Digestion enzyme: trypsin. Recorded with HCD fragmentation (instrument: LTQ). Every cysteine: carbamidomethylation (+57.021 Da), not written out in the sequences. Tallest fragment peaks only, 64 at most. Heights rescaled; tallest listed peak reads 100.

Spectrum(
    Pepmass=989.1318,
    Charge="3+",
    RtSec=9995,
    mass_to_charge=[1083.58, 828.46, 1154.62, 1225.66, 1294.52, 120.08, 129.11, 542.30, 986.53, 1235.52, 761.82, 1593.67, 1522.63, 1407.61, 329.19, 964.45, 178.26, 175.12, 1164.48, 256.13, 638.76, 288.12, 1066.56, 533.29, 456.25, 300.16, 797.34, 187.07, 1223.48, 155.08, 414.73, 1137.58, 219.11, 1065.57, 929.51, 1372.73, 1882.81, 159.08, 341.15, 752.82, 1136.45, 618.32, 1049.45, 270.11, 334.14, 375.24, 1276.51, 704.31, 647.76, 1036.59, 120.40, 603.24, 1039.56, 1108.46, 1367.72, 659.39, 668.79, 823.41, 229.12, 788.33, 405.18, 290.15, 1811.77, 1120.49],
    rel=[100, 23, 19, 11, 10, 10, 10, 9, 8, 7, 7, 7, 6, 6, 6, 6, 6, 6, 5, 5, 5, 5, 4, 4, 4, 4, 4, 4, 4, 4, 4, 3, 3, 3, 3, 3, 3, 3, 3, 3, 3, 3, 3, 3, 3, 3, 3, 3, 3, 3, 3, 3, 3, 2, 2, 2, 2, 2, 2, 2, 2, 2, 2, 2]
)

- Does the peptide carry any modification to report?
  No, none to report.

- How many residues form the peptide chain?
  Its length is 28 residues.

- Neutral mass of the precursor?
  First m/z − 1.00728, then × 3: 2964.374 Da.

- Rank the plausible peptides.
  DATADDEDRFSAIDAFAAPGTPLNESLR (0.99)

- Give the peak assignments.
  175.12 -> y1; 375.24 -> y3; 618.32 -> y5; 828.46 -> y7; 414.73 -> y7²⁺; 929.51 -> y8; 986.53 -> y9; 1083.58 -> y10; 542.30 -> y10²⁺; 1154.62 -> y11; 1225.66 -> y12; 1372.73 -> y13; 187.07 -> b2; 288.12 -> b3; 1136.45 -> b10; 1223.48 -> b11; 1294.52 -> b12; 647.76 -> b12²⁺; 1407.61 -> b13; 704.31 -> b13²⁺; 1522.63 -> b14; 761.82 -> b14²⁺; 1593.67 -> b15; 797.34 -> b15²⁺; 1811.77 -> b17; 1882.81 -> b18; 456.25 -> y8-H2O²⁺; 1065.57 -> y10-H2O; 1066.56 -> y10-NH3; 533.29 -> y10-H2O²⁺; 1137.58 -> y11-NH3; 270.11 -> b3-H2O; 341.15 -> b4-H2O; 603.24 -> b11-H2O²⁺; 1276.51 -> b12-H2O; 638.76 -> b12-H2O²⁺; 752.82 -> b14-H2O²⁺; 788.33 -> b15-H2O²⁺; 159.08 -> a2; 1108.46 -> a10; 155.08 -> internal-PG; 219.11 -> internal-AF; 229.12 -> internal-ID; 256.13 -> internal-PGT; 290.15 -> internal-AFA; 300.16 -> internal-AID; 334.14 -> internal-DAF; 405.18 -> internal-DAFA; 120.08 -> imm. F